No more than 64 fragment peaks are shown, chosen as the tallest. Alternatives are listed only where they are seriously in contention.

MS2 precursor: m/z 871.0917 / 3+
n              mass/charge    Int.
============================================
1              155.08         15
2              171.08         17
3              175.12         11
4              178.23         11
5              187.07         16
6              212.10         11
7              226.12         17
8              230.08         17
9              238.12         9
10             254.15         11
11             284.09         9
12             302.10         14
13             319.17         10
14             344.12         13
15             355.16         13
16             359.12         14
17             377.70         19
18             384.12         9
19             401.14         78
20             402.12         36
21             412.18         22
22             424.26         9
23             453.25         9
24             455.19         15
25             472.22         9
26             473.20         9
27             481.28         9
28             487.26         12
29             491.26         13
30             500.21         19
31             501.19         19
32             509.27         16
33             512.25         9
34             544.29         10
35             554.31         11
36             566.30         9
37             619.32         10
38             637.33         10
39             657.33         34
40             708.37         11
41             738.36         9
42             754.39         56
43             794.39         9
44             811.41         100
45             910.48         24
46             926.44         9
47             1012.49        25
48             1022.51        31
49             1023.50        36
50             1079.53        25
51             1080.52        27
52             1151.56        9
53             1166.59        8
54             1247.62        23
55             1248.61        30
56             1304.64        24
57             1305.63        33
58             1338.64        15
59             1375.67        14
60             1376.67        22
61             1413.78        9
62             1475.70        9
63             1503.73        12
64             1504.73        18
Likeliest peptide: ER[Label:13C(6)]QGPGDR[Label:13C(6)]SPSPSAPSC[Carbamidomethyl]PGVGASSPR[Label:13C(6)] (tentative)
Neutral mass: 2610.253 Da
Assignments:
ion	m/z
y13	1248.61
y11	1080.52
y24-H2O++	1151.56

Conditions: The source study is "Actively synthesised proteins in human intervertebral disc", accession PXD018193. The biological material was derived from Homo sapiens. The study examines newly synthesised proteins in human intervertebral disc tissue to compare young (scoliosis surgery) and aged degenerated discs. Nucleus pulposus and annulus fibrosus explants were cultured ex vivo with heavy arginine and lysine so that only newly made proteins carry the label. Sample conditions: material: annulus fibrosus; clinical group: adolescent idiopathic scoliosis (young, non-degenerated); treatment: ex vivo explant culture with heavy arginine and lysine in hypoxia (1% oxygen); time: 7 days; medium: arginine- and lysine-free alpha-MEM with 10% dialysed FBS, Arg6 and Lys4. The enzyme used for digestion was trypsin. Run on Orbitrap Fusion Lumos, fragmented with HCD.